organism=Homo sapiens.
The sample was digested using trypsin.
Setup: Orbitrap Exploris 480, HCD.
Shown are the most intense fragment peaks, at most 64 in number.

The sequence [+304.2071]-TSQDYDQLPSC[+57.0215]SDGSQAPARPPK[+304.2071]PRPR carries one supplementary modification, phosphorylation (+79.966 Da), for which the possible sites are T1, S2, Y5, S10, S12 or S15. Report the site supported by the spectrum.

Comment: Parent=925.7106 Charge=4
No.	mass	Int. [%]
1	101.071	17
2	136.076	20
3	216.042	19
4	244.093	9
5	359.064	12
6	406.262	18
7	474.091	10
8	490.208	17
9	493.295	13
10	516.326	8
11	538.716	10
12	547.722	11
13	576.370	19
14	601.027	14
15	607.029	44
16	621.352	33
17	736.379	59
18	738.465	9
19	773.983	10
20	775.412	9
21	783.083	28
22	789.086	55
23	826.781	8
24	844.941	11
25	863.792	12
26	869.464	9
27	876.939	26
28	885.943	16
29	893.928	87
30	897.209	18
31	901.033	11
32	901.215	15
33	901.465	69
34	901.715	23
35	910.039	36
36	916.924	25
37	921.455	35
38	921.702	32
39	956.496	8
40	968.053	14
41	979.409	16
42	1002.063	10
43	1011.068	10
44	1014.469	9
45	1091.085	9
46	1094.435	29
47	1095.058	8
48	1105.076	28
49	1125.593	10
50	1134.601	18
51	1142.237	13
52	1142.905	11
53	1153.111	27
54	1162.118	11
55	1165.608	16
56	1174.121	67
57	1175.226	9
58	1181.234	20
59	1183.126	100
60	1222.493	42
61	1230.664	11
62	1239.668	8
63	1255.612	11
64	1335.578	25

What is seen for b2 at 493.295, b3 at 621.352 and b4 at 736.379 fits Y5 and does not fit S2. Ion(s) b1 at 406.262, b3 at 621.352 and b4 at 736.379: match for Y5, no match for T1. Judged by y19 3+ at 789.086, y19 2+ at 1183.126 and b7 at 1222.493, the fit is to Y5 and not to S10. Modification site Y5, peptide [+304.2071]-TSQDY[+79.9663]DQLPSC[+57.0215]SDGSQAPARPPK[+304.2071]PRPR.

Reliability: confident, 99%
Assignments:
- y19 2+, 1183.126
- y19-H2O 2+, 1174.121
- b4, 736.379
- y19 3+, 789.086
- y14 3+, 607.029
- b7, 1222.493
- y14 2+, 910.039
- precursor-NH3 4+, 921.455
- b3, 621.352
- precursor-NH3 4+ M+1, 921.702
- b6, 1094.435
- b8, 1335.578
- imm(Y), 136.076
- imm(Y(ph)), 216.042
- y7 2+, 576.370
- y18 2+, 1134.601
- b1, 406.262
- imm(Q), 101.071
- b5, 979.409
- precursor-H3PO4 4+, 901.215
- b2, 493.295
- int(DY[+79.9663]), 359.064
- y20-H2O 2+, 1230.664
- y14-H2O 2+, 901.033
- y16-H2O 2+, 1002.063
- y18-H2O 2+, 1125.593
- int(DY[+79.9663]D), 474.091
- y16 2+, 1011.068
- y11 2+, 773.983
- y21 3+, 869.464
- int(QD), 244.093
- y17 2+, 1091.085
- y10 2+, 738.465
- y20 2+, 1239.668
- y20 3+, 826.781
- y11 3+, 516.326